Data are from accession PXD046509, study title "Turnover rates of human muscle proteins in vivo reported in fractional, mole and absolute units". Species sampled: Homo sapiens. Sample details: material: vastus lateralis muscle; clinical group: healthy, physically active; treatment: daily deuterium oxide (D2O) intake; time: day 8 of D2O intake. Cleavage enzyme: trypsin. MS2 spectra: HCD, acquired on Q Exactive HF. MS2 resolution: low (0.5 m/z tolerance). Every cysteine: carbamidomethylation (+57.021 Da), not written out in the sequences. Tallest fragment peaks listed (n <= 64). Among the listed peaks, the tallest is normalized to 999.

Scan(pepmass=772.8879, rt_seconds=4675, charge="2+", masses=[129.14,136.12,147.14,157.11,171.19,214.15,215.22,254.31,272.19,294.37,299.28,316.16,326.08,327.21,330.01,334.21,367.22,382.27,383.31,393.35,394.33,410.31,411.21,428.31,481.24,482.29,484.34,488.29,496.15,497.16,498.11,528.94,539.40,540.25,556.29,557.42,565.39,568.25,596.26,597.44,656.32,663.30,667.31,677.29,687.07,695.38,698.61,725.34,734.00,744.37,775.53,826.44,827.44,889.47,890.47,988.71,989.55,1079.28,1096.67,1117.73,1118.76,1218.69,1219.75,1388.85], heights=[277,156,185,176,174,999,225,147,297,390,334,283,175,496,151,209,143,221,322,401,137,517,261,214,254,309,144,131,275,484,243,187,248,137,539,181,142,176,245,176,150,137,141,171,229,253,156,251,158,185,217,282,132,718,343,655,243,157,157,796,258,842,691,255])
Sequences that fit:
- (+43.01)-LGLTEVDSMYVFK | 90%
Modified residues: carbamylation on the N-terminus
Formula: C70H109N15O22S
Monoisotopic mass: 1543.7592 Da
Error: +1.3 ppm
Matched intensity: 53%
Cleavages seen: 10 of 12
From protein: Calsequestrin-1 (CASQ1, P31415)
Protein's organism: Homo sapiens
Precursor neutral mass: 1543.761 Da
Marked peaks:
129.14 → a1 or y1-H2O
136.12 → immonium Y
147.14 → y1
157.11 → b1
214.15 → b2
294.37 → y2
299.28 → a3
327.21 → b3
393.35 → y3
394.33 → y3 iso1
410.31 → b4-H2O
428.31 → b4
539.40 → b5-H2O or y4-NH3
556.29 → y4
656.32 → b6
889.47 → y7
890.47 → y7 iso1
988.71 → y8
1117.73 → y9
1118.76 → y9 iso1
1218.69 → y10
1219.75 → y10 iso1
1388.85 → y12